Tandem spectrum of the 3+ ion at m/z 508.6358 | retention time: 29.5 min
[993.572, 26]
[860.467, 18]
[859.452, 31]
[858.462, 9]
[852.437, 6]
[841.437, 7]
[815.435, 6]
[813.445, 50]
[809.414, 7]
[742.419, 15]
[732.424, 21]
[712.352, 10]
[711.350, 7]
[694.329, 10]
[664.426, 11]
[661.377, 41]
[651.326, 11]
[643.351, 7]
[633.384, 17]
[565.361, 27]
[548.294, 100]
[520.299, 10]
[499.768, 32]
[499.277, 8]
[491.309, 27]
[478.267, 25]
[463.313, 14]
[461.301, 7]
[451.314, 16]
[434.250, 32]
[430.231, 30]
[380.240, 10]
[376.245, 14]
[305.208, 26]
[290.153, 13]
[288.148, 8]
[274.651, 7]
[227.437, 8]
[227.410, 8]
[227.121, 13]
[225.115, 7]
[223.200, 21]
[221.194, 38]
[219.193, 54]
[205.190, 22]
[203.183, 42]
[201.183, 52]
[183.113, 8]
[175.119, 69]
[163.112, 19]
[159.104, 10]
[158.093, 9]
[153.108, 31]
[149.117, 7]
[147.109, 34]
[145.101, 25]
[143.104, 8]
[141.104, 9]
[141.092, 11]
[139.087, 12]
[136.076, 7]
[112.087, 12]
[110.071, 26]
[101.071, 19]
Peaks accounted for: y1 = 451.314 | y2 = 565.361 | y3 = 664.426 | b1 = 434.250 | b2 = 548.294 | b3 = 661.377 | b4 = 732.424 | b5 = 860.467 | a2 = 520.299 | a3 = 633.384 | immonium Q = 101.071 | whole tag = 305.208
Candidate: (+304.21)-ENLAQVNK(+304.21) (0.99)
Modified residues: an iTRAQ 8-plex tag on the N-terminus and an iTRAQ 8-plex tag on K8
Calculated mass: 1522.8929 Da
Matched intensity: 26%
Stretches of unproven order: none

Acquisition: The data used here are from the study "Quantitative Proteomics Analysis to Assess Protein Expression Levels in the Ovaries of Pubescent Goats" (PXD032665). Organism: Capra hircus. Recorded for this sample: strain: Anhui white goat; material: ovary; itraq mix: prepubertal and pubertal ovaries. Digest: trypsin. Instrument used: Q Exactive HF.